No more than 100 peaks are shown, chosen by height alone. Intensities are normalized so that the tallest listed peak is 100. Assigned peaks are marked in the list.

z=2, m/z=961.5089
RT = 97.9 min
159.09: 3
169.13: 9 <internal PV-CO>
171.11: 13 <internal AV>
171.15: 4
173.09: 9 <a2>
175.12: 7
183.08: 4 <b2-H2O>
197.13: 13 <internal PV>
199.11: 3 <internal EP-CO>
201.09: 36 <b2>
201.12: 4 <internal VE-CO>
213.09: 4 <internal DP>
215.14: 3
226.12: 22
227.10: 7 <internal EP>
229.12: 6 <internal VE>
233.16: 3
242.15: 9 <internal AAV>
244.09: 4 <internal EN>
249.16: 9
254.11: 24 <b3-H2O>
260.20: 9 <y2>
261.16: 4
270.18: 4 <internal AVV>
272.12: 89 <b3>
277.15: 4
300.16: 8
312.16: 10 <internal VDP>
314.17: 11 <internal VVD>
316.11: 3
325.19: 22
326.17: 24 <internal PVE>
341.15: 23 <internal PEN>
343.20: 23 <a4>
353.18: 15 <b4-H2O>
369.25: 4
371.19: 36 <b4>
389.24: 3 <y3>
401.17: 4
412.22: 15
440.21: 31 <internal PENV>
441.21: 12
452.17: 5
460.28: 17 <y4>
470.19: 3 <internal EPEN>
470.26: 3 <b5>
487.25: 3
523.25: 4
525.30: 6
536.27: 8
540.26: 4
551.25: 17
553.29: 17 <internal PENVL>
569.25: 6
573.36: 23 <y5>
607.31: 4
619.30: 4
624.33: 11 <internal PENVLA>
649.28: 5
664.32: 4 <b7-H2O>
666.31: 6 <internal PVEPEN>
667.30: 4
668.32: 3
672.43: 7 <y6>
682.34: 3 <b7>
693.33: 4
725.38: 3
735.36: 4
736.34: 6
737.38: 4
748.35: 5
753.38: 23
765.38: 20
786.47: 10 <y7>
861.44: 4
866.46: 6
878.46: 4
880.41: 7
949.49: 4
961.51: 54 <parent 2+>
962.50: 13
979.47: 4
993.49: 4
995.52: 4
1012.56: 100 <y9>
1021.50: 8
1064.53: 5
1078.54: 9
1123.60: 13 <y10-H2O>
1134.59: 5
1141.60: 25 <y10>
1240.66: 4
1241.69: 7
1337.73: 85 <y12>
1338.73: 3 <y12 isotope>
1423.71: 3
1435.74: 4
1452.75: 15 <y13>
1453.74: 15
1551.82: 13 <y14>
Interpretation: EAAVVDPVEPENVLAELK - near certain
Modifications: none | Elemental formula: C85H140N20O30 | Calculated monoisotopic mass: 1921.0044 Da | Error: -0.6 ppm | Backbone bonds with an ion: 14 of 17 | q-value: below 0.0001 | Observed mass: 1921.003 Da

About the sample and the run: Experimental condition: organism: Cuerna striata; material: spermatostyles (pooled from several males); extract: SDS-PAGE gel slice, in-gel tryptic digest; fraction: gel slice 3. Proteolysis: trypsin. Measured on Orbitrap Fusion Lumos.